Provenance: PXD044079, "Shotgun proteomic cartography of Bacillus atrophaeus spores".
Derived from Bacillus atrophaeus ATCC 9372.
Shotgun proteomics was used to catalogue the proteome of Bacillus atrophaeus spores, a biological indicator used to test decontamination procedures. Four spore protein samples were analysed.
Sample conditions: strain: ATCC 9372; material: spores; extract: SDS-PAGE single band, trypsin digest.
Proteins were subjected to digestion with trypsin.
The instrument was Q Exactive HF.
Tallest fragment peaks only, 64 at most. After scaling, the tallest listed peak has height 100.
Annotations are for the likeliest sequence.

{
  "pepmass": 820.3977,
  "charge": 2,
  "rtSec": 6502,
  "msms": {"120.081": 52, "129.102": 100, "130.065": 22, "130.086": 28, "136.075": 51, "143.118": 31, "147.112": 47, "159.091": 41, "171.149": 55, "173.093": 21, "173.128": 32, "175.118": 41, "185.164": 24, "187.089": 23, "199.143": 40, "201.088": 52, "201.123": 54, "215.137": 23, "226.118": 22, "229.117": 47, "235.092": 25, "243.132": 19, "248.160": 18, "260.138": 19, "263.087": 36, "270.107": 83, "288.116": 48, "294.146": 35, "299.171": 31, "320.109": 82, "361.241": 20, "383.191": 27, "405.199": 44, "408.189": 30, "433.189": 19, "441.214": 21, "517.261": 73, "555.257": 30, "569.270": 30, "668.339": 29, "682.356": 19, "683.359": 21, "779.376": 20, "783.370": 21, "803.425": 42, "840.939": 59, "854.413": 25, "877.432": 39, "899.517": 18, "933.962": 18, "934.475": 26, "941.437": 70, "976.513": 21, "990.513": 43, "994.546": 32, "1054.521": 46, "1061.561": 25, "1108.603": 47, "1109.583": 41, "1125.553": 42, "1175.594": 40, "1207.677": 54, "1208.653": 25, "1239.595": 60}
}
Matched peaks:
129.102: y1-18
270.107: b3-18
941.437: y8
1239.595: y11
120.081: F immonium
201.088: b2
288.116: b3
147.112: y1
1054.521: y9
1175.594: y11-64
877.432: y8-64
294.146: y2
299.171: IGQ internal
408.189: y3
555.257: y4
668.339: y5
130.086: y1-17
383.191: b4-18
854.413: y7
783.370: y6
173.093: a2
Candidate: AESIGQLSADIFNM[+15.9949]K
ID confidence: 0.90
Also possible: none
Mods: oxidation on M14; Molecular formula: C70H114N18O25S; Theoretical neutral mass: 1638.7923 Da; Mass error: -7.0 ppm; Explained intensity: 38%; Bonds covered: 12 of 14; Protein match: Metal-dependent carboxypeptidase (BATR1942_08895, A0ABN3ZD92); Taxon: Bacillus atrophaeus; Neutral mass: 1638.781 Da; Stretches of unproven order: A1-E2, G5-Q6